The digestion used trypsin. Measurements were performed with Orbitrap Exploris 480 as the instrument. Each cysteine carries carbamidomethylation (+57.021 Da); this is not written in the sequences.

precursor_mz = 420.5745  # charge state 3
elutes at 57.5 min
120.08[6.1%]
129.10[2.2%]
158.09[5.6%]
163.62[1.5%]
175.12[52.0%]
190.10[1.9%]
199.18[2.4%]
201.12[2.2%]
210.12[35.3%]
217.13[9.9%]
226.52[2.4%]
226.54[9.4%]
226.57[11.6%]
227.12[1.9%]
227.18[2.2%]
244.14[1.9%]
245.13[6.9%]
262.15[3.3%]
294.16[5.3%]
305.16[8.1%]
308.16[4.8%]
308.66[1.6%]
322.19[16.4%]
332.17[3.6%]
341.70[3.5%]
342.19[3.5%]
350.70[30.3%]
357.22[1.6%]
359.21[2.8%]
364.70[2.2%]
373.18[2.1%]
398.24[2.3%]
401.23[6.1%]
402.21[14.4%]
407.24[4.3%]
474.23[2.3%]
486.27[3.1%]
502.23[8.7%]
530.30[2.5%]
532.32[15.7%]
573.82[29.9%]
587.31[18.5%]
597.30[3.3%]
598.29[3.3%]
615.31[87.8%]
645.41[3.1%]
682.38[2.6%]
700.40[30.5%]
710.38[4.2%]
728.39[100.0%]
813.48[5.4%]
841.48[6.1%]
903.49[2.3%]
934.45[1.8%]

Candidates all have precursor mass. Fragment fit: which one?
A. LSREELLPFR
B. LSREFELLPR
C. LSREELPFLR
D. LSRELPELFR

Option A: LSREELLPFR.

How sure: almost certain
Ion assignments: 120.08 -> F immonium; 158.09 -> y1-NH3; 175.12 -> y1; 199.18 -> int. LL-CO; 201.12 -> b2; 210.12 -> y3²⁺; 217.13 -> int. PF-CO; 227.18 -> int. LL; 244.14 -> int. SR; 245.13 -> int. PF; 305.16 -> y2-NH3; 308.16 -> b5²⁺; 322.19 -> y2; 357.22 -> b3; 364.70 -> b6²⁺; 373.18 -> int. SRE; 401.23 -> y3-H2O; 402.21 -> y3-NH3; 486.27 -> b4; 502.23 -> int. SREE; 530.30 -> y8²⁺; 532.32 -> y4; 573.82 -> y9²⁺; 587.31 -> a5; 597.30 -> b5-H2O; 615.31 -> b5; 645.41 -> y5; 700.40 -> a6; 710.38 -> b6-H2O; 728.39 -> b6; 813.48 -> a7; 841.48 -> b7; 903.49 -> y7